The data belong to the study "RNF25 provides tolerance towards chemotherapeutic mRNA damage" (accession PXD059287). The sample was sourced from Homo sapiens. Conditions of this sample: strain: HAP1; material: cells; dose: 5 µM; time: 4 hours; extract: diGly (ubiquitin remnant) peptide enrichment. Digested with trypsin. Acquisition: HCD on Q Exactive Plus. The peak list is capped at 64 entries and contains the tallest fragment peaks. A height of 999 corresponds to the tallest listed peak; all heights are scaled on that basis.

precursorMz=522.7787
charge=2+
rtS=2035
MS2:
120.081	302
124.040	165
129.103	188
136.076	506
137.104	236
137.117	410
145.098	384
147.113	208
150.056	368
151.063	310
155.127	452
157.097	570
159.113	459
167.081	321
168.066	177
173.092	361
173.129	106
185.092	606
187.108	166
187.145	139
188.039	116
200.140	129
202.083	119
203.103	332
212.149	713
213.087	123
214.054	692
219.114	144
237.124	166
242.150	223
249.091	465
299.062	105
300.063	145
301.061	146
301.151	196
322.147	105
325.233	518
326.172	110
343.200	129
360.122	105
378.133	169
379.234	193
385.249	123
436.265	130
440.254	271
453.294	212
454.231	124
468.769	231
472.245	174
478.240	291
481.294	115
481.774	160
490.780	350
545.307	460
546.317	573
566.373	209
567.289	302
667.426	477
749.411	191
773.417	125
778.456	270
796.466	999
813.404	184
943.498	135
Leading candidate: TM[+15.9949]ETLQLGK[+8.0142]
Match confidence: very strong, 99%
Other candidates: none
Chemical formula: C37[13C]6H77N9[15N]2O16S
Calculated mass: 1043.5412 Da
Mass error: +1.5 ppm
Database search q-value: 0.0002
Protein match: Selenocysteine insertion sequence-binding protein 2-like (SECISBP2L, Q93073)
Species: Homo sapiens
Stretches of unproven order: none
Ions assigned: y1-H2O = 137.117; y1 = 155.127; b2-CH4SO = 185.092; y2 = 212.149; b2 = 249.091; y3 = 325.233; internal-TLQ = 343.200; b3-H2O = 360.122; b3 = 378.133; y4-NH3 = 436.265; y4 = 453.294; precursor-CH4SO++ = 490.780; y5 = 566.373; y6 = 667.426; y7-H2O = 778.456; y7 = 796.466; y8 = 943.498